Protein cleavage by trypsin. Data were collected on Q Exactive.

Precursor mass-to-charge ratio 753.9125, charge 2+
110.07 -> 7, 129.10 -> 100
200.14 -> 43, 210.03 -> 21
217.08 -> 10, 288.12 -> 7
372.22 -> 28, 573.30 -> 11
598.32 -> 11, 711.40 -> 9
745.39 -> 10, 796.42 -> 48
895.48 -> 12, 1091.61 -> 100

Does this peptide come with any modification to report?
No, none to report.

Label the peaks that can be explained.
y1-H2O 129.10
y10 1091.61
y7 796.42
int(AK) 200.14
y3 372.22
y8 895.48
y5 598.32
b2 217.08
prec-NH3++ 745.39
b7 711.40
b3 288.12

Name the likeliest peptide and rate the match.
SEAKPVVPTPEPQK
Est. probability: 99%

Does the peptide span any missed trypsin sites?
There are none.

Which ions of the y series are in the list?
y3, y5, y7, y8 and y10.

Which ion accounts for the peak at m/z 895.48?
m/z 895.48: y8, the last 8 residues (VPTPEPQK), charge 1+.

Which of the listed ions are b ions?
b2, b3 and b7.